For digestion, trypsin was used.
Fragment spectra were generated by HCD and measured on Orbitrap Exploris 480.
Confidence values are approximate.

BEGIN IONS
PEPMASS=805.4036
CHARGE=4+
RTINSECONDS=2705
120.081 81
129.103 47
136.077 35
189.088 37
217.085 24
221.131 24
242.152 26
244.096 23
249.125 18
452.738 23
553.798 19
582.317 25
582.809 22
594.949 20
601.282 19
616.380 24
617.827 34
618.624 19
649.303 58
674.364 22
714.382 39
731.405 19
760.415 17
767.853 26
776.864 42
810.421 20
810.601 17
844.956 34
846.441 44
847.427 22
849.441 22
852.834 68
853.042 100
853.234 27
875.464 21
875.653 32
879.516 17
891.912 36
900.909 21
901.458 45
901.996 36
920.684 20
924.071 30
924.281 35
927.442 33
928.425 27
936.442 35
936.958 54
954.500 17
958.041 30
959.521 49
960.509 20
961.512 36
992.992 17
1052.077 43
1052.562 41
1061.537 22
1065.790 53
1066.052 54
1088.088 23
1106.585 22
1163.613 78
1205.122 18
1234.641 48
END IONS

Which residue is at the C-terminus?
It is arginine (R).

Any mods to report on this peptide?
Modifications to report: none.

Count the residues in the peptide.
A total of 28 residues.

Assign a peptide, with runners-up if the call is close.
FTYKQVHYDDPASFTALAGFLDDLAKER
Confidence: 99%

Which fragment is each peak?
Imm-F: 120.08
Imm-Y: 136.08
a2: 221.13
internal LAG: 242.15
b2: 249.13
b7++: 452.74
y9++: 553.80
y10++: 582.32
y5: 616.38
y11++: 617.83
b10++: 649.30
y12++: 674.36
y6-NH3: 714.38
y6: 731.41
y14++: 760.42
b13-H2O++: 767.85
b13++: 776.86
y7: 846.44
b15-H2O++: 891.91
b15++: 900.91
b16-H2O++: 927.44
b16++: 936.44
y8: 959.52
y18++: 961.51
b17++: 992.99
y9: 1106.59
y10: 1163.61
y11: 1234.64

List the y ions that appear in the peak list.
y5, y6, y7, y8, y9, y10, y11, y12, y14 and y18.